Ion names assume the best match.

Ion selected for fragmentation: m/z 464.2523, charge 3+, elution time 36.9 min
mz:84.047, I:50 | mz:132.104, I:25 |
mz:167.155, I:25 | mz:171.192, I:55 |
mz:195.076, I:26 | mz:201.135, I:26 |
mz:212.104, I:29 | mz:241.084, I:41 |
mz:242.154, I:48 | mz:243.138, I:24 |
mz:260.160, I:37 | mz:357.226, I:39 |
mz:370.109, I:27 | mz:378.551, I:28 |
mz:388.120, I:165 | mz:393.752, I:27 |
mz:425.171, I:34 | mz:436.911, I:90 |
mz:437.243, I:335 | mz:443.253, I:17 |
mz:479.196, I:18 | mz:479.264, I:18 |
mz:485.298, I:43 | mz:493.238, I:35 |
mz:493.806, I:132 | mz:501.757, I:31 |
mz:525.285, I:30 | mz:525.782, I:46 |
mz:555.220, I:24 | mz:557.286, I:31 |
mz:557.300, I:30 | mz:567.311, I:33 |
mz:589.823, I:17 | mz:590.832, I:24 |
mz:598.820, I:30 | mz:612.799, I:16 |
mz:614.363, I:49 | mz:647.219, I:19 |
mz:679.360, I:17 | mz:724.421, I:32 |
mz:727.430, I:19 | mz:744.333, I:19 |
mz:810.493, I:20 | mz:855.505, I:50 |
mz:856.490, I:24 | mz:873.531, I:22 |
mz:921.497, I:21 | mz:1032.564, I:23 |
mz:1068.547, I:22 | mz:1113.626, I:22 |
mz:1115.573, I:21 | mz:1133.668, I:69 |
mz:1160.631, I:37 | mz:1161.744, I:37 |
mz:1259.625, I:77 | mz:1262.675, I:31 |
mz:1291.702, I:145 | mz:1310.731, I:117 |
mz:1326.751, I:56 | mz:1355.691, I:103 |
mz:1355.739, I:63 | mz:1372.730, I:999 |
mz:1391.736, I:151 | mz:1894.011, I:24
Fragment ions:
| m/z | ion |
|---|---|
| 132.104 | y(1) |
| 241.084 | b(2)-NH3 |
| 243.138 | y(2)-NH3 |
| 260.160 | y(2) |
| 357.226 | int. LSR |
| 378.551 | y(9)^3 |
| 388.120 | b(3)-NH3 |
| 393.752 | y(6)^2 |
| 485.298 | y(8)-NH3^2 |
| 493.238 | b(8)-H2O^2 |
| 493.806 | y(8)^2 |
| 557.286 | b(9)-H2O^2 |
| 567.311 | y(9)^2 |
| 744.333 | b(6)-NH3 |
| 855.505 | y(7)-H2O |
| 856.490 | y(7)-NH3 |
| 873.531 | y(7) |
| 1259.625 | b(10) |
| 1262.675 | y(10) |
Assignment: QEM[+15.9949]LSRIEKQL (99%)
Mods: oxidation on M3
Formula: C58H103N17O20S
Calculated mass: 1389.7286 Da
Precursor mass error: +4.6 ppm
Explained intensity: 22%
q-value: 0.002
Observed mass: 1389.735 Da

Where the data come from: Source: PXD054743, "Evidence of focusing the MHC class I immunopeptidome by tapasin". Biological source: Homo sapiens. Experimental condition: strain: LCL 721.220; material: B-lymphoblast cell line; genotype: HLA-B*44:05 with tapasin; extract: MHC class I immunoaffinity purified peptides, acid eluted; fraction: 1. The analysis was done without digesting the sample with a protease. The mass spectrometer was TripleTOF 5600.